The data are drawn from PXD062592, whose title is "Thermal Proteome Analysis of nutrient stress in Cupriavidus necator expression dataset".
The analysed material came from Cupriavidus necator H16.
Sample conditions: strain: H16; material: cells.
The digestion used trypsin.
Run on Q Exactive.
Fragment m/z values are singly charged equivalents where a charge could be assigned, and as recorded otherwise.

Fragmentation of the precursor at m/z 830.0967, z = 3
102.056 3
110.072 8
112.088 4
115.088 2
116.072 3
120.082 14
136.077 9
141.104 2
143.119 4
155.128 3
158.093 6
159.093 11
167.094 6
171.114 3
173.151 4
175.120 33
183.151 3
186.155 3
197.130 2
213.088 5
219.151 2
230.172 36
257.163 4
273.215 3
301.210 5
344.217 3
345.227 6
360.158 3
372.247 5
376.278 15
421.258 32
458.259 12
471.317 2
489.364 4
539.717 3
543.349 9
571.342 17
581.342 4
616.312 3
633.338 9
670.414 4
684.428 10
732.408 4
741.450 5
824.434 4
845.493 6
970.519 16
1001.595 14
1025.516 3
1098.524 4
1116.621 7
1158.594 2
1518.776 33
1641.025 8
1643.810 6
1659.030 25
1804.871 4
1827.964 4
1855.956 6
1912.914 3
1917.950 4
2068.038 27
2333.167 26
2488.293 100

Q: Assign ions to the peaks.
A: 102.06 = immonium E, 112.09 = immonium R-NH3, 120.08 = immonium F, 143.12 = int. IG-CO, 158.09 = y_1-NH3, 159.09 = immonium W, 171.11 = int. IG, 175.12 = y_1, 197.13 = int. VP, 213.09 = int. PD, 230.17 = cleaved tag, 257.16 = y_2-NH3, 344.22 = b_2, 360.16 = int. PDF, 421.26 = y_3, 458.26 = b_3, 543.35 = a_4, 571.34 = b_4, 616.31 = y_5-NH3, 633.34 = y_5, 684.43 = b_5, 732.41 = y_6, 741.45 = b_6, 824.43 = parent-NH3^3, 845.49 = y_7, 970.52 = b_9, 1001.60 = y_8, 1025.52 = b_18-H2O^2, 1116.62 = y_9, 1518.78 = y_12, 1643.81 = b_14, 1804.87 = y_16, 1827.96 = a_16, 1855.96 = b_16, 1917.95 = y_17, 2068.04 = b_18, 2488.29 = parent

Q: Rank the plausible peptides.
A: [+229.1629]-GGNIIGGGDWSEDRLVPDFVR
Confidence in the match: secure

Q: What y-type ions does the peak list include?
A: y1, y3, y5, y6, y7, y8, y9, y12, y16 and y17.